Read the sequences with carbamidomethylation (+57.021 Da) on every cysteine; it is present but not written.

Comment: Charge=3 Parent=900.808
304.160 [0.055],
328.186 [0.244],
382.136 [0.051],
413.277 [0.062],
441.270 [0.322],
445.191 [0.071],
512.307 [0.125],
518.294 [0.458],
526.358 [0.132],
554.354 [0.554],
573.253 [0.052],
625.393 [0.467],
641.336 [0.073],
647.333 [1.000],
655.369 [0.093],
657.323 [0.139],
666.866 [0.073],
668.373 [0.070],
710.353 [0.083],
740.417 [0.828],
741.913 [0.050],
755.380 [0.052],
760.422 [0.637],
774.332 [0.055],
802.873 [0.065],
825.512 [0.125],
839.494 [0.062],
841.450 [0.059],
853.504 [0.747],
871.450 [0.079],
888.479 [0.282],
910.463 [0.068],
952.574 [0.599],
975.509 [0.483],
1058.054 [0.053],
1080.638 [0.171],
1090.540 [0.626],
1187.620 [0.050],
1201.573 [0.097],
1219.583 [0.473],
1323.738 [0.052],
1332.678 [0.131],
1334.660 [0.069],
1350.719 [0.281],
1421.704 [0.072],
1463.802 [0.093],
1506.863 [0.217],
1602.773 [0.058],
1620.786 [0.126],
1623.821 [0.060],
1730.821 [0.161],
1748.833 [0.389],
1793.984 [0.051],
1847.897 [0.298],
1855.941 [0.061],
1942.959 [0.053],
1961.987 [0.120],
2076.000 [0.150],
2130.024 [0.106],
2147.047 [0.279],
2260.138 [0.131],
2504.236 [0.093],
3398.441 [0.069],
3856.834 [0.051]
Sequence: VVELLADIVQNSSLEDSQIEK(+86.04)ER (prob. 90%)
Modified residues: hydroxyisobutyrylation on K21
Bond coverage: 18 of 22
Taxon: Mus musculus
Annotated peaks:
y4 647.333
b7 740.417
b8 853.504
y5 760.422
y8 1090.540
b9 952.574
b5 554.354
y7 975.509
y9 1219.583
b6 625.393
y3 518.294
y14 1748.833
b4 441.270
y15 1847.897
y6 888.479
b13-H2O 1350.719
y18 2147.047
b3 328.186
b10 1080.638
y14-H2O 1730.821
y17 2076.000
a5 526.358
y10 1332.678
y19 2260.138
y13 1620.786
a8 825.512
y18-NH3 2130.024
y9-H2O 1201.573
b14-H2O 1463.802
y11^2 710.353
y6-NH3 871.450
int. SLED 445.191
a4 413.277
y13-H2O 1602.773
y2 304.160
y16-H2O 1942.959

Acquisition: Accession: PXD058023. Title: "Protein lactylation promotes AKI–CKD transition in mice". Sample origin: Mus musculus. Experimental condition: material: kidney. Enzymatic digestion was performed using trypsin. These spectra were measured on timsTOF Pro. Fragment peaks have been charge-reduced to 1+ wherever their charge could be determined.